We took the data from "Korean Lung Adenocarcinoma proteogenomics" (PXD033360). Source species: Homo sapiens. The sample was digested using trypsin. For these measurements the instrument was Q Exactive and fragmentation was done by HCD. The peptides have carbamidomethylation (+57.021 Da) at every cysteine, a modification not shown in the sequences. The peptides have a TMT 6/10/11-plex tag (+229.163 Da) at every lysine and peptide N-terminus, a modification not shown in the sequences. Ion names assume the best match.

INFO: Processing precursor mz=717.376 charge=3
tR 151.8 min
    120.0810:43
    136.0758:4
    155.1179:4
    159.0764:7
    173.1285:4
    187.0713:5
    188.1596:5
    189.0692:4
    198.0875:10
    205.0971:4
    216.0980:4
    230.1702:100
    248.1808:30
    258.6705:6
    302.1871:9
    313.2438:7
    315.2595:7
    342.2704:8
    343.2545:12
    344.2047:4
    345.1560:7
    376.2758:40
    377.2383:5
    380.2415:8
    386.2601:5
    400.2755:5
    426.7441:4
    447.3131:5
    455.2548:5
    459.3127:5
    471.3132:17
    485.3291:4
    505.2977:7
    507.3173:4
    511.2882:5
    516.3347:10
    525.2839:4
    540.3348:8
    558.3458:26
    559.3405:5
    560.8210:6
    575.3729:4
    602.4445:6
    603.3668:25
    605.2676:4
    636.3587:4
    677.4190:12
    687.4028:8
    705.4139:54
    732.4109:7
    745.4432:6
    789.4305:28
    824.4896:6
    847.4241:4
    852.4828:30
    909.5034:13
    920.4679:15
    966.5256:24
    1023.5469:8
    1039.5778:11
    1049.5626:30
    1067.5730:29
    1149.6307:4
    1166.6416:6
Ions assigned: 376.2758 y1+ | 507.3173 y2+ | 343.2545 b1+ | 471.3132 b2+ | 558.3458 b3+ | 705.4139 b4+ | 852.4828 b5+ | 909.5034 b6+ | 966.5256 b7+ | 1067.5730 b8+ | 1166.6416 b9+ | 920.4679 y7-CH4SO+ | 540.3348 b3-H2O+ | 687.4028 b4-H2O+ | 1049.5626 b8-H2O+ | 315.2595 a1+ | 677.4190 a4+ | 824.4896 a5+ | 1039.5778 a8+ | 159.0764 int(GT) | 187.0713 int(GE) | 189.0692 int(GM) | 198.0875 int(QS-H2O) | 205.0971 int(FG) | 216.0980 int(QS) | 120.0810 F immonium | 230.1702 whole tag
Candidate: LQSFFGGTVM(ox)GESGMK (confidence 0.85)
PTMs: oxidation on M10
Formula: C89[13C]8H154N20[15N]2O28S2
Matched intensity: 66%
Backbone bonds with an ion: 11 of 15
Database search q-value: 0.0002
From protein: Integrin alpha-3 (ITGA3, P26006)
Residues the ladder does not order: M10-G14